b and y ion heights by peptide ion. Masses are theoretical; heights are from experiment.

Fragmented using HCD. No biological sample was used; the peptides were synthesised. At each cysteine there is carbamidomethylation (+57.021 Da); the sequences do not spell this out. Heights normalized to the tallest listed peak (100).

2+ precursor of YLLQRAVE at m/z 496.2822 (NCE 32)
148.060 7 y1
247.129 2 y2
277.155 18 b2
337.703 2 b5++
358.208 1 y6++
373.221 2 b6++
474.267 7 y4
602.326 26 y5
674.398 4 b5
715.410 100 y6
745.436 6 b6
828.494 20 y7
844.504 3 b7

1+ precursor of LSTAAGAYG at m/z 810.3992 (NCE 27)
239.103 9 y2
310.140 3 y3
367.161 4 y4
373.208 9 b4
438.198 32 y5
444.245 37 b5
501.267 26 b6
509.235 15 y6
572.304 100 b7
610.283 13 y7
735.367 70 b8

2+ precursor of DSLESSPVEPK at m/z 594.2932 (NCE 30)
147.113 3 y1
203.066 20 b2
244.166 57 y2
285.168 2 y5++
316.150 14 b3
373.208 8 y3
445.193 11 b4
472.277 4 y4
493.264 3 y9++
532.225 2 b5
569.329 32 y5
656.361 27 y6
743.393 100 y7
872.436 77 y8
985.520 14 y9